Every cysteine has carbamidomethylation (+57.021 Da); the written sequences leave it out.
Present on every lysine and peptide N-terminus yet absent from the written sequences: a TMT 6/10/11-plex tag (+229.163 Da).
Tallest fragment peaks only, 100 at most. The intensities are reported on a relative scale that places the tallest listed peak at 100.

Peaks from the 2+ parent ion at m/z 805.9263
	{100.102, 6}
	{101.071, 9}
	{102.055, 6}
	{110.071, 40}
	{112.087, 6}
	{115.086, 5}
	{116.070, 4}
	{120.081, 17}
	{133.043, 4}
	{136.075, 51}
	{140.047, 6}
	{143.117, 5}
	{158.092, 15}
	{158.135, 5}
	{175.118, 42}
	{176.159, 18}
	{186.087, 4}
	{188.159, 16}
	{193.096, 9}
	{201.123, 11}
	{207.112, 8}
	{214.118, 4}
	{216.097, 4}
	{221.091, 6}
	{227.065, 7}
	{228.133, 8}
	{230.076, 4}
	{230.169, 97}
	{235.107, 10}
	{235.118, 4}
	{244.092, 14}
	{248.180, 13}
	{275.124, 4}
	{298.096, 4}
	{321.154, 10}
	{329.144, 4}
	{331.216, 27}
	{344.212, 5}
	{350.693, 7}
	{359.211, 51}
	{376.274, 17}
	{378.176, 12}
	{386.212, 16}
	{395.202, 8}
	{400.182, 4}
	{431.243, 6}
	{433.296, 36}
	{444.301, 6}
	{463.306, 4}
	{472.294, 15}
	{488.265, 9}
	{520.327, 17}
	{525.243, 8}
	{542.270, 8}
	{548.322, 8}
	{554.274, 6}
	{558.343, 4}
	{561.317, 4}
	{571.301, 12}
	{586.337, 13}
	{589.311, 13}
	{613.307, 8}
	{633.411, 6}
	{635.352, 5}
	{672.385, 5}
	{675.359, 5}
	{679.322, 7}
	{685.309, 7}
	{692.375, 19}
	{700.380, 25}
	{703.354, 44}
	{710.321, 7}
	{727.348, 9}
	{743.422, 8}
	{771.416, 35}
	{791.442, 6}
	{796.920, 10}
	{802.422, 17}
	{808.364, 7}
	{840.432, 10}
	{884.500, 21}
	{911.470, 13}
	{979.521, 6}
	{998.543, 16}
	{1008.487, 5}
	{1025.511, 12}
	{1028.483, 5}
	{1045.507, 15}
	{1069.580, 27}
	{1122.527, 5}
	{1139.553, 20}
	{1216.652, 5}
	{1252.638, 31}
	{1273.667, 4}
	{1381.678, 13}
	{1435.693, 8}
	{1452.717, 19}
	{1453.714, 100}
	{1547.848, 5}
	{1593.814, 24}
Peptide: ELNNALNAFGYR
Match confidence: 99%
Modifications: only the fixed ones
Chemical formula: C69[13C]4H112N19[15N]O21
Calculated monoisotopic mass: 1609.8415 Da
Error: -2.2 ppm
Share of listed intensity explained: 48%
Cleavages seen: 11 of 11
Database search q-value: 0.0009
Source protein: EF-hand domain-containing protein (NEMVEDRAFT_v1g81972, A7RI54)
Observed mass: 1609.838 Da
Specificity: one end was not made by the enzyme
Explained peaks: y1+ 175.118; y3+ 395.202; y4+ 542.270; y5+ 613.307; y6+ 727.348; y7+ 840.432; y8+ 911.470; y9+ 1025.511; y10+ 1139.553; y11+ 1252.638; b1+ 359.211; b2+ 472.294; b3+ 586.337; b4+ 700.380; b5+ 771.416; b6+ 884.500; b7+ 998.543; b8+ 1069.580; b9+ 1216.652; b10+ 1273.667; y1-NH3+ 158.092; y2-NH3+ 321.154; y3-NH3+ 378.176; y4-NH3+ 525.243; y6-NH3+ 710.321; y9-NH3+ 1008.487; y10-NH3+ 1122.527; a1+ 331.216; a2+ 444.301; a3+ 558.343; a4+ 672.385; a5+ 743.422; prec-H2O++ 796.920; E immonium 102.055; R-NH3 immonium 112.087; F immonium 120.081; Y immonium 136.075; cleaved tag 230.169

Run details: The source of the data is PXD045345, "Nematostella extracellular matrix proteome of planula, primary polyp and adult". The sample is from Nematostella vectensis. Conditions of this sample: material: decellularized mesoglea (extracellular matrix). Peptides were generated by digestion with trypsin. Data acquired on Q Exactive.